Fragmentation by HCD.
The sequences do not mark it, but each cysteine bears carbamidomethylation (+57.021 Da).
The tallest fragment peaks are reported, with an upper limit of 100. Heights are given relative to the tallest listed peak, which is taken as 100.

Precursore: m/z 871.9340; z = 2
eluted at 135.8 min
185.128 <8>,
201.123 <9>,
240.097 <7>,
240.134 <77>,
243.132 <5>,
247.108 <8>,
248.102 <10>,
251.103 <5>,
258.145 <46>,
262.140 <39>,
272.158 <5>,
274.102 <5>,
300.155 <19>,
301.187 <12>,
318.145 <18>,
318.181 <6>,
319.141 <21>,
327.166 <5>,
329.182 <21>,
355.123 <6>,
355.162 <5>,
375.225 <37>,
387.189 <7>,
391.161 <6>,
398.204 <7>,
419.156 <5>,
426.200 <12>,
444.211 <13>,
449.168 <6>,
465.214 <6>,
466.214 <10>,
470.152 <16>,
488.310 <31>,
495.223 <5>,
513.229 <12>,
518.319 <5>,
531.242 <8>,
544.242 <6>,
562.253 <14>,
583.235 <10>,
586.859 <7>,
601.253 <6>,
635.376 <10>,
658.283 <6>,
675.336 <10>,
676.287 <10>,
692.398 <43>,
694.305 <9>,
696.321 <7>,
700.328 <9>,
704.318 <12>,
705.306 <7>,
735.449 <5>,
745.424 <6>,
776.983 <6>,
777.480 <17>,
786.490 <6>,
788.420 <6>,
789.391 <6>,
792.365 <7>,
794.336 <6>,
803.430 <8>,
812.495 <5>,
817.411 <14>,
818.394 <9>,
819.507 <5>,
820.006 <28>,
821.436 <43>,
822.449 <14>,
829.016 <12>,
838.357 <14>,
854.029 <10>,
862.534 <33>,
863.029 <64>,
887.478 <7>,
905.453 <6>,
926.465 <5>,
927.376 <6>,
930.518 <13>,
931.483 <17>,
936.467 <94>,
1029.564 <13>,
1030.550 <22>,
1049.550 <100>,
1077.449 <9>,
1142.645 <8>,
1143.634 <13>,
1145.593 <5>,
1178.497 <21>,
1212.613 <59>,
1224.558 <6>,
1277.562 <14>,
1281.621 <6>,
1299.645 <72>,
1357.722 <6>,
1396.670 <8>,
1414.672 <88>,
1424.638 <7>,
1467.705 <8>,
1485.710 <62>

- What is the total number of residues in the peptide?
  Length: 16 residues.

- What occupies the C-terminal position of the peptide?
  It is lysine (K).

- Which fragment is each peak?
    185.128 int. LA
  201.123 int. SL
  240.134 b3-H2O
  251.103 int. SY
  258.145 b3
  262.140 y2
  272.158 int. SLA
  274.102 int. ADS
  300.155 int. LAD
  301.187 a4
  318.181 int. GFL
  329.182 b4
  375.225 y3
  387.189 int. SLAD
  426.200 b5-H2O
  444.211 b5
  449.168 int. DEGF
  488.310 y4
  513.229 b6-H2O
  531.242 b6
  635.376 y5
  676.287 b7-H2O
  692.398 y6
  694.305 b7
  803.430 y7-H2O
  821.436 y7
  936.467 y8
  1049.550 y9
  1212.613 y10
  1299.645 y11
  1396.670 y12-H2O
  1414.672 y12
  1467.705 y13-H2O
  1485.710 y13

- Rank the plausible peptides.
  - GSLADSYLDEGFLLDK, confident